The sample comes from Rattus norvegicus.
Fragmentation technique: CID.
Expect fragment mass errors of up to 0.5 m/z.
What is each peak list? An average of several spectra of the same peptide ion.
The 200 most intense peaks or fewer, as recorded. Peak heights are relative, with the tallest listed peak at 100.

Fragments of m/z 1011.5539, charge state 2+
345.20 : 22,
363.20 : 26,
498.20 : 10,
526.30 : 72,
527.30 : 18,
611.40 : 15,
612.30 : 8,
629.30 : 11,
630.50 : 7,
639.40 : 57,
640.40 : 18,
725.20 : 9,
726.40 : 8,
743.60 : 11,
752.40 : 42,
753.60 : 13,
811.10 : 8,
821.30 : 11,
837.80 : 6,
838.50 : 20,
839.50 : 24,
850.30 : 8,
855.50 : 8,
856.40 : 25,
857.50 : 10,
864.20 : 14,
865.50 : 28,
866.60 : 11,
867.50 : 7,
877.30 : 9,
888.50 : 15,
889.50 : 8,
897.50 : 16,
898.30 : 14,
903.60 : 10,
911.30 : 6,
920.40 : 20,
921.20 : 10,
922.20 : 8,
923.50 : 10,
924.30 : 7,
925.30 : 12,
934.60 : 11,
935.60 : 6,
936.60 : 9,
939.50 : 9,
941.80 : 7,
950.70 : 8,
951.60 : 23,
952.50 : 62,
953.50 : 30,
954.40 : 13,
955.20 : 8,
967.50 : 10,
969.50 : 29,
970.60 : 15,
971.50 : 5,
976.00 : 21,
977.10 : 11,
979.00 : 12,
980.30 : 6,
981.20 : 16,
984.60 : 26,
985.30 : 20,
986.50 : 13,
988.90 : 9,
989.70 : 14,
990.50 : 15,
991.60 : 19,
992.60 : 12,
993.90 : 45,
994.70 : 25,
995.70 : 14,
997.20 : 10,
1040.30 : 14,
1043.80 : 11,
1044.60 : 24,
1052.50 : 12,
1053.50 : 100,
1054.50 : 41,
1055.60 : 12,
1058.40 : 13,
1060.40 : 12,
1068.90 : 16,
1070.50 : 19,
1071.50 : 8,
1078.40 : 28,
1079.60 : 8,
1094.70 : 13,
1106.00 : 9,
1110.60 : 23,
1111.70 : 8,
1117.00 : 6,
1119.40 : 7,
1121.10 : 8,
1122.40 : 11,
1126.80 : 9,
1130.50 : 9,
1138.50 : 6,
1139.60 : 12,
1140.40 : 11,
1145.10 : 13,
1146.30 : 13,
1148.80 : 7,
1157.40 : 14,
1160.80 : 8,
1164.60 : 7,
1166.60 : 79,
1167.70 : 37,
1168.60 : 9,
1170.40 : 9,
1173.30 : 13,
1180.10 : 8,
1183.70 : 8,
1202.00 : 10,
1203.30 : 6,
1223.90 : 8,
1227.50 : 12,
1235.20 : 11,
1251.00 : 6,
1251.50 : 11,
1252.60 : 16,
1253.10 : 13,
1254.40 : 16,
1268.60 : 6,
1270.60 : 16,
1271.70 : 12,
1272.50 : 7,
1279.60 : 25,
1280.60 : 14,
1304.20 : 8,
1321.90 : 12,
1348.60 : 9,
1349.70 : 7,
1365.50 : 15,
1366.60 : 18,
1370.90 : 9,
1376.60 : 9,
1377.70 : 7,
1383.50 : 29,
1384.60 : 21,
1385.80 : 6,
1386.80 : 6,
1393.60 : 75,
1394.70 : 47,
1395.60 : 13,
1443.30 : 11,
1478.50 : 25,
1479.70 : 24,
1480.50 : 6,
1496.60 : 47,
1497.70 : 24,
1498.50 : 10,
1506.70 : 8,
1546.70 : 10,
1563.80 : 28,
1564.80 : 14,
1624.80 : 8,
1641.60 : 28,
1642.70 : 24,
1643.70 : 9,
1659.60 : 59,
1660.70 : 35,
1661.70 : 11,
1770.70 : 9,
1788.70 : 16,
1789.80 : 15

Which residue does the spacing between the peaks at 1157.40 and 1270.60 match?
A gap of 113.20 fits leucine or isoleucine (L/I), residue mass 113.08.

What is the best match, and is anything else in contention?
LDTEGINLLTSLLLYESK - 99%

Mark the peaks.
363.20 y3, 498.20 b5-H2O, 526.30 y4, 527.30 y4 M+1, 629.30 b6, 639.40 y5, 640.40 y5 M+1, 725.20 b7-H2O, 752.40 y6, 753.60 y6 M+1, 839.50 b8-NH3, 856.40 b8, 857.50 b8 M+1, 865.50 y7, 866.60 y7 M+1, 952.50 y8, 953.50 y8 M+1, 969.50 b9, 970.60 b9 M+1, 1052.50 b10-H2O, 1053.50 y9, 1054.50 y9 M+1, 1070.50 b10, 1071.50 b10 M+1, 1139.60 b11-H2O, 1157.40 b11, 1166.60 y10, 1167.70 y10 M+1, 1252.60 b12-H2O, 1270.60 b12, 1271.70 b12 M+1, 1279.60 y11, 1280.60 y11 M+1, 1366.60 b13-NH3, 1393.60 y12, 1394.70 y12 M+1, 1496.60 b14, 1497.70 b14 M+1, 1506.70 y13, 1563.80 y14, 1564.80 y14 M+1

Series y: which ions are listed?
y3, y4, y5, y6, y7, y8, y9, y10, y11, y12, y13 and y14.